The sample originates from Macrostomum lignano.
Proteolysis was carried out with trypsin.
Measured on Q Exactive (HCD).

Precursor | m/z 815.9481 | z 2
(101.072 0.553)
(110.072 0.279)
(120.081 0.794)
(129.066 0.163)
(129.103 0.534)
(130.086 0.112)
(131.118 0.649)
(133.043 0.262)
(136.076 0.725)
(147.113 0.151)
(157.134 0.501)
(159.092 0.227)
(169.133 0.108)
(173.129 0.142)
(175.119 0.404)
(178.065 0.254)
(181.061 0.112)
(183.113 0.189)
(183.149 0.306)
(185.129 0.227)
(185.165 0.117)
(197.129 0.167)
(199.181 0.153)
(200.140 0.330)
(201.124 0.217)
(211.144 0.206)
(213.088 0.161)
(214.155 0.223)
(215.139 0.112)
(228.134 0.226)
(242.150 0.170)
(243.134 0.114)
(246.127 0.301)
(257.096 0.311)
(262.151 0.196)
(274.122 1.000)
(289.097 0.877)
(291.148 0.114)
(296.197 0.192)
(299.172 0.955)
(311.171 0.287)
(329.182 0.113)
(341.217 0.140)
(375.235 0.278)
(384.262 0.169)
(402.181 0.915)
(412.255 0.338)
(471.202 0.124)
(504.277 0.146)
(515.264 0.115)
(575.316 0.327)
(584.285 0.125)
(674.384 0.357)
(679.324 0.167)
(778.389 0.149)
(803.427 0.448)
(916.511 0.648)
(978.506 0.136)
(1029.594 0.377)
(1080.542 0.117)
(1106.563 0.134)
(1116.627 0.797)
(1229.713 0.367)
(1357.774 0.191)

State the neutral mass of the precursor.
A neutral mass of 1629.882 Da follows from (m/z − 1.00728) × 2.

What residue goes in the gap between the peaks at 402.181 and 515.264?
Measured gap 113.083 versus residue mass 113.084: a match to leucine or isoleucine (L/I).

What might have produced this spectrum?
IC(cam)QLSLLEVAELSR
How sure: confident
Competing matches: none

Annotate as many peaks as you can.
175.119 y1, 262.151 y2, 375.235 y3, 504.277 y4, 575.316 y5, 674.384 y6, 803.427 y7, 916.511 y8, 1029.594 y9, 1116.627 y10, 1229.713 y11, 1357.774 y12, 274.122 b2, 402.181 b3, 515.264 b4, 584.285 b5-H2O, 246.127 a2, 311.171 internal-QLS-H2O, 329.182 internal-QLS, 101.072 immonium Q, 133.043 immonium C(cam)